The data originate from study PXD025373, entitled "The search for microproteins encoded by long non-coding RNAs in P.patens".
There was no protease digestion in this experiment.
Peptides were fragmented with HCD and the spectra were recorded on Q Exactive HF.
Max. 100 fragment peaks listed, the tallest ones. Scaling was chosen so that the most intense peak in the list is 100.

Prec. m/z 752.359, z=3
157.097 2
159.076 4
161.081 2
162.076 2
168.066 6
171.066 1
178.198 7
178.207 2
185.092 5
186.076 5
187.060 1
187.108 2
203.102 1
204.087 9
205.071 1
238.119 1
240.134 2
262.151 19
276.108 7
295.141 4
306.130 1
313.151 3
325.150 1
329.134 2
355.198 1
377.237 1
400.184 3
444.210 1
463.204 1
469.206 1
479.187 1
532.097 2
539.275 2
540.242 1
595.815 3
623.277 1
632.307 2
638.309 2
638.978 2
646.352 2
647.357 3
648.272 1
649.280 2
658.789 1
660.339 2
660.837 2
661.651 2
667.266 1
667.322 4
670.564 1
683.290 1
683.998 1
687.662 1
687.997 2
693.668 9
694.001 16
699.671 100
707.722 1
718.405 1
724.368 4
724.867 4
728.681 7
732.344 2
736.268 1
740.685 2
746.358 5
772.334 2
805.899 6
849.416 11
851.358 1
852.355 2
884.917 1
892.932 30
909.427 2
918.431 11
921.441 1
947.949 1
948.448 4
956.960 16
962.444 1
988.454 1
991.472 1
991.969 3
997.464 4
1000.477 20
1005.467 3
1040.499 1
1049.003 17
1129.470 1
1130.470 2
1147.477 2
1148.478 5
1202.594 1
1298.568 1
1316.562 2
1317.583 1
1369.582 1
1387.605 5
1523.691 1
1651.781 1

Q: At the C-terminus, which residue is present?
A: Arginine, i.e. R.

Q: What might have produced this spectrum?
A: ASPSQSSYQELRGGGSSAKDSR
Confidence in the match: 99%

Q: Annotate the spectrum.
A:
  262.151 y_2
  921.441 y_10
  539.275 y_11^2+
  595.815 y_12^2+
  660.339 y_13^2+
  724.368 y_14^2+
  805.899 y_15^2+
  849.416 y_16^2+
  892.932 y_17^2+
  956.960 y_18^2+
  1000.477 y_19^2+
  667.322 y_19^3+
  1049.003 y_20^2+
  699.671 y_20^3+
  728.681 y_21^3+
  159.076 b_2
  997.464 b_20^2+
  947.949 y_18-H2O^2+
  948.448 y_18-NH3^2+
  991.472 y_19-H2O^2+
  991.969 y_19-NH3^2+
  1040.499 y_20-NH3^2+
  238.119 b_3-H2O
  325.150 b_4-H2O
  540.242 b_6-H2O
  988.454 b_20-H2O^2+
  746.358 precursor-H2O^3+
  295.141 internal PSQ-H2O
  313.151 internal PSQ
  400.184 internal SPSQ
  660.837 y_13^2+ iso1
  724.867 y_14^2+ iso1